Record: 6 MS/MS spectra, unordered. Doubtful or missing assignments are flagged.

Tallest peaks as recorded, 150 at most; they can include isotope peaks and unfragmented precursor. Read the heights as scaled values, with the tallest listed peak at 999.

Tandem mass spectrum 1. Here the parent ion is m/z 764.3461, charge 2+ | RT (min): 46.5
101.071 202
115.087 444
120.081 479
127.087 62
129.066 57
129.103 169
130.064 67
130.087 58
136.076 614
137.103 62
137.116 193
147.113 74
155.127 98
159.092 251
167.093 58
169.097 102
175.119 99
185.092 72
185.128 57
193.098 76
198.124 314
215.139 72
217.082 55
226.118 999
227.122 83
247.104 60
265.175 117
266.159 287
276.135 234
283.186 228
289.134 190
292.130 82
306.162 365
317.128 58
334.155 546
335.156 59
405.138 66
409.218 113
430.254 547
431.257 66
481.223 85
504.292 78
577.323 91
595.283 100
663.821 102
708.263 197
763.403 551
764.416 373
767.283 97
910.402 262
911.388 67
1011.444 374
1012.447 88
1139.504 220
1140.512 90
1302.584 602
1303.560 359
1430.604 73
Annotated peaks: 175.119 is y1, 409.218 is y3, 595.283 is y4, 910.402 is y6, 1011.444 is y7, 1139.504 is y8, 1302.584 is y9, 226.118 is b2, 198.124 is a2, 292.130 is int(QY), 101.071 is immonium Q, 120.081 is immonium F, 136.076 is immonium Y, 159.092 is immonium W, 227.122 is b2 iso1, 1012.447 is y7 iso1, 1140.512 is y8 iso1
Likeliest peptide: PQYQTWEE[Carbamidomethyl]FSR, probability 70%

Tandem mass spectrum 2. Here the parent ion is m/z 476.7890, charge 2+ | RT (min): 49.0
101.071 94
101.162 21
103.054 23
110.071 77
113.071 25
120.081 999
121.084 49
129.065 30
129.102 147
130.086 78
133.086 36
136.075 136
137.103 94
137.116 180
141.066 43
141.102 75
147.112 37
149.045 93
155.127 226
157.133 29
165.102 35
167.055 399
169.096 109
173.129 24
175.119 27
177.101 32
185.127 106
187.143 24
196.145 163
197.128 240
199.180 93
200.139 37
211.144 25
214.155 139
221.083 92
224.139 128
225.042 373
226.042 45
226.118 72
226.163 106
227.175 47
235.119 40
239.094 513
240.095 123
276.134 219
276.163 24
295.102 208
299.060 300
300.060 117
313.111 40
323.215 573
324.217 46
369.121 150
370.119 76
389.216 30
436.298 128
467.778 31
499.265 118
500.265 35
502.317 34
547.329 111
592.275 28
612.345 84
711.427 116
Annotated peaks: 155.127 is y1, 226.163 is y2, 323.215 is y3, 436.298 is y4, 711.427 is y6, 389.216 is b3, 137.116 is y1-H2O, 547.329 is y5-NH3, 224.139 is b2-H2O, 499.265 is b4-H2O, 612.345 is b5-H2O, 101.071 is a1, 214.155 is a2, 467.778 is parent-H2O(2+), 120.081 is immonium F, 121.084 is immonium F iso1, 324.217 is y3 iso1, 500.265 is b4-H2O iso1
Likeliest peptide: QLFQLPAK[Label:13C(6)15N(2)], probability 99%

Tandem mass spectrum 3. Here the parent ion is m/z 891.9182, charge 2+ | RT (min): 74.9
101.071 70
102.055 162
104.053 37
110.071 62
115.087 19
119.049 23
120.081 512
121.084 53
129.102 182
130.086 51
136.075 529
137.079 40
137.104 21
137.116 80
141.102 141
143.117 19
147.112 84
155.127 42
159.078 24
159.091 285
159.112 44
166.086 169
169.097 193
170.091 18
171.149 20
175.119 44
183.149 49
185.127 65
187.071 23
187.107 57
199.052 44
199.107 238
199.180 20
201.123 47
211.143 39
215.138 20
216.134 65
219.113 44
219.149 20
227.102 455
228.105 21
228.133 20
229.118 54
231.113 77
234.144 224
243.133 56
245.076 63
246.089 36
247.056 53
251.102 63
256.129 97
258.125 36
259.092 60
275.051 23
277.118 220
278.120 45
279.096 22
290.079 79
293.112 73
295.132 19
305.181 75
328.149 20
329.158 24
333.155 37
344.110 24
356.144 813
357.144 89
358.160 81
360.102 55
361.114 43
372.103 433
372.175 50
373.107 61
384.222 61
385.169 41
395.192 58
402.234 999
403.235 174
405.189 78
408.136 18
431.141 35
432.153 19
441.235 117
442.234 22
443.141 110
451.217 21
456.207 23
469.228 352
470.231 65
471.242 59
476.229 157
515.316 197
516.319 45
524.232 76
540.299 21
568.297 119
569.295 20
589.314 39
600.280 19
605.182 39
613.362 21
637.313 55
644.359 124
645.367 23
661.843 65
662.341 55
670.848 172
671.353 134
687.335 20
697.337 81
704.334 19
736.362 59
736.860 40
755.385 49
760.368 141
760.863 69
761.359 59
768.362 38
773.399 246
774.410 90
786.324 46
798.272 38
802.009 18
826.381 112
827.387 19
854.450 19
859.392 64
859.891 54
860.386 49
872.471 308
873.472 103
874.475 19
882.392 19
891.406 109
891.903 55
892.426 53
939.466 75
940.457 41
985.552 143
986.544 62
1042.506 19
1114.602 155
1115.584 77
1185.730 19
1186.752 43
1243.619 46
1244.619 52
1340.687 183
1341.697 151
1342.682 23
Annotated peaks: 147.112 is y1, 234.144 is y2, 305.181 is y3, 402.234 is y4, 515.316 is y5, 644.359 is y6, 773.399 is y7, 872.471 is y8, 985.552 is y9, 1114.602 is y10, 1340.687 is y12, 670.848 is y12(2+), 275.051 is b2, 372.103 is b3, 443.141 is b4, 798.272 is b7, 129.102 is y1-H2O, 130.086 is y1-NH3, 216.134 is y2-H2O, 384.222 is y4-H2O, 755.385 is y7-H2O, 661.843 is y12-H2O(2+), 247.056 is a2, 344.110 is a3, 256.129 is int(PAS), 356.144 is int(PEE), 358.160 is int(VEE), 372.175 is int(EEI), 395.192 is int(PAPE), 469.228 is int(PEEI), 471.242 is int(EEIV), 524.232 is int(PAPEE), 568.297 is int(PEEIV), 637.313 is int(PAPEEI), 697.337 is int(PEEIVE), 102.055 is immonium E, 104.053 is immonium M, 357.144 is int(PEE) iso1, 373.107 is b3 iso1, 403.235 is y4 iso1, 470.231 is int(PEEI) iso1, 516.319 is y5 iso1, 569.295 is int(PEEIV) iso1, 645.367 is y6 iso1, 662.341 is y12-H2O(2+) iso1, 671.353 is y12(2+) iso1, 774.410 is y7 iso1, 873.472 is y8 iso1, 874.475 is y8 iso2, 1341.697 is y12 iso1
Likeliest peptide: C[Pyro-carbamidomethyl]MPAPEEIVEELPASK, probability 75%

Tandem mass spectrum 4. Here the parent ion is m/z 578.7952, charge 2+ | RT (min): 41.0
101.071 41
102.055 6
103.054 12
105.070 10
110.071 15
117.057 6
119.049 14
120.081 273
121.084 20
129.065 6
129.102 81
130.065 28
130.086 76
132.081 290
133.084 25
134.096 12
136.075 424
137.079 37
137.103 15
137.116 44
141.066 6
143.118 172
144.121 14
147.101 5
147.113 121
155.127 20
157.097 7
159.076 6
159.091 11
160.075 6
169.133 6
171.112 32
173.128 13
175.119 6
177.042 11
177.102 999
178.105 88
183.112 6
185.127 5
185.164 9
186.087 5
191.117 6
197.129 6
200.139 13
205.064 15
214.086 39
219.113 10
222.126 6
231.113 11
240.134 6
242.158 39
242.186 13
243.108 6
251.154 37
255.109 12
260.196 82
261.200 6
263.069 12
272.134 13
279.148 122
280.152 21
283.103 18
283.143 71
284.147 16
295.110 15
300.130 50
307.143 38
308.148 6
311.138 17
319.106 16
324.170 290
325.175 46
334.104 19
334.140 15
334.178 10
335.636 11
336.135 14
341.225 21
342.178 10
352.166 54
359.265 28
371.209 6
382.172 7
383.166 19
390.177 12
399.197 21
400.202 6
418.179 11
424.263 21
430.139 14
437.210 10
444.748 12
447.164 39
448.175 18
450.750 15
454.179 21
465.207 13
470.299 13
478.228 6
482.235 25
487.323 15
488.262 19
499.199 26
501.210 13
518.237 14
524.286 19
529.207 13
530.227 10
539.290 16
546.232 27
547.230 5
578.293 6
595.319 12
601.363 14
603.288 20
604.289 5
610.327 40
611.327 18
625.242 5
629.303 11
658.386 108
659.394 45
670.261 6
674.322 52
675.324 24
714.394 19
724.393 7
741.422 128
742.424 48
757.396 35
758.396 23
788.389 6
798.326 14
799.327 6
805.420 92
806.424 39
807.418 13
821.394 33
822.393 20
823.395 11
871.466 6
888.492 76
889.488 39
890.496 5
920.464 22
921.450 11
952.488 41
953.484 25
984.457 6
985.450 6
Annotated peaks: 147.113 is y1, 260.196 is y2, 359.265 is y3, 487.323 is y4, 601.363 is y5, 658.386 is y6, 805.420 is y7, 952.488 is y8, 352.166 is b2, 499.199 is b3, 670.261 is b5, 798.326 is b6, 129.102 is y1-H2O, 130.086 is y1-NH3, 242.186 is y2-H2O, 470.299 is y4-NH3, 741.422 is y7-CH4SO, 788.389 is y7-NH3, 888.492 is y8-CH4SO, 177.102 is a1, 324.170 is a2, 205.064 is int(M[Oxidation]G), 243.108 is int(NQ), 295.110 is int(FM[Oxidation]), 300.130 is int(GNQ), 319.106 is int(M[Oxidation]GN), 342.178 is int(NQV), 399.197 is int(GNQV), 447.164 is int(M[Oxidation]GNQ), 101.071 is immonium Q, 120.081 is immonium F, 121.084 is immonium F iso1, 178.105 is a1 iso1, 261.200 is y2 iso1, 325.175 is a2 iso1, 400.202 is int(GNQV) iso1, 659.394 is y6 iso1, 742.424 is y7-CH4SO iso1, 799.327 is b6 iso1, 806.424 is y7 iso1, 889.488 is y8-CH4SO iso1, 890.496 is y8-CH4SO iso2, 953.484 is y8 iso1
Likeliest peptide: [Carbamidomethyl]-FFM[Oxidation]GNQVLK, probability 90%

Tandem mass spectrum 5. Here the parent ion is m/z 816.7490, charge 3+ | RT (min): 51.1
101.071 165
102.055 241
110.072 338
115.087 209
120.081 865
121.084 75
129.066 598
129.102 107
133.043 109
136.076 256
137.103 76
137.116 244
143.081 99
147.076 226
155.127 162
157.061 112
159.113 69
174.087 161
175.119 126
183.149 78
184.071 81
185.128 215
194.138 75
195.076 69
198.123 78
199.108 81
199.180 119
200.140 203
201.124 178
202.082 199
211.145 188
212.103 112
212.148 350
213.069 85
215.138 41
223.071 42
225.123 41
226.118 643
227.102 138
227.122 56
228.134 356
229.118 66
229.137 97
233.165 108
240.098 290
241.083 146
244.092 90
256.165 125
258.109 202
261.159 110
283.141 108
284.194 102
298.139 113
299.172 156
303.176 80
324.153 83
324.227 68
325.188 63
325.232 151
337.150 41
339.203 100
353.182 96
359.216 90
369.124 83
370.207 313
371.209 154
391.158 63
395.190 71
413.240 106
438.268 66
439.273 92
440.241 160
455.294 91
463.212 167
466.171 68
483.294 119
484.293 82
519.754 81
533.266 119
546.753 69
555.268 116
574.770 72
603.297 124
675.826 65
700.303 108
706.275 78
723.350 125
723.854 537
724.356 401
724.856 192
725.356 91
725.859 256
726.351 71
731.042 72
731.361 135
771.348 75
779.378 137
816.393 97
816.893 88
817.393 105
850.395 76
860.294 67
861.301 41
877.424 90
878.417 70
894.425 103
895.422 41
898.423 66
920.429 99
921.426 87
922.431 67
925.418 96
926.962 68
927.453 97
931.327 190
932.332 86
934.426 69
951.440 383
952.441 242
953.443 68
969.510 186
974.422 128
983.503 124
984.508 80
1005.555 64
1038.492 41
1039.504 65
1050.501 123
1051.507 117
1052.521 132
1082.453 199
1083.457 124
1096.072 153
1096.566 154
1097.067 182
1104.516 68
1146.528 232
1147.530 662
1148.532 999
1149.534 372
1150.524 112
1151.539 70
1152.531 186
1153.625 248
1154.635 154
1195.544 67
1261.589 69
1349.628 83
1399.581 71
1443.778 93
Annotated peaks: 155.127 is y1, 212.148 is y2, 325.232 is y3, 969.510 is y9, 1153.625 is y11, 926.962 is y17(2+), 983.503 is y18(2+), 1096.072 is y20(2+), 731.042 is y20(3+), 258.109 is b2, 137.116 is y1-H2O, 194.138 is y2-H2O, 211.145 is y4-NH3(2+), 240.098 is b2-H2O, 241.083 is b2-NH3, 337.150 is b3-H2O, 1349.628 is b12-NH3, 731.361 is b13-H2O(2+), 102.055 is a1, 101.071 is immonium Q, 110.072 is immonium H, 133.043 is immonium C(cam), 1096.566 is y20(2+) iso1, 1097.067 is y20(2+) iso2, 1154.635 is y11 iso1
Likeliest peptide: EQPQLTSTC[Carbamidomethyl]HIAISNSENLLGK[Label:13C(6)15N(2)], probability 90%

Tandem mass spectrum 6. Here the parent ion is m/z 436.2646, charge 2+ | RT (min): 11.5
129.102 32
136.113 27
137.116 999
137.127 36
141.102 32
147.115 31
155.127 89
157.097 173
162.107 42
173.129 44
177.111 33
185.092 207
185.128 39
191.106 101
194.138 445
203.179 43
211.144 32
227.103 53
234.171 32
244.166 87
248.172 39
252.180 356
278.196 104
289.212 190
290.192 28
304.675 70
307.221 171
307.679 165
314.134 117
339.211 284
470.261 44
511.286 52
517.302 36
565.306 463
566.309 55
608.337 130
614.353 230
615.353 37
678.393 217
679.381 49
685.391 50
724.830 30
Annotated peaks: 155.127 is y1, 252.180 is y2, 339.211 is y3, 565.306 is y5, 678.393 is y6, 194.138 is b2, 307.221 is b3, 137.116 is y1-H2O, 234.171 is y2-H2O, 177.111 is b2-NH3, 289.212 is b3-H2O, 290.192 is b3-NH3, 157.097 is int(SP-CO), 185.092 is int(SP), 211.144 is int(LP), 227.103 is int(PE), 314.134 is int(PES), 566.309 is y5 iso1
Likeliest peptide: GK[Label:13C(6)15N(2)]LPESPK[Label:13C(6)15N(2)], probability 99%

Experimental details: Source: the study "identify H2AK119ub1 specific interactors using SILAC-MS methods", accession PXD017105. Source species: Homo sapiens. Protease used: trypsin. Note that the data were acquired on Q Exactive with HCD fragmentation.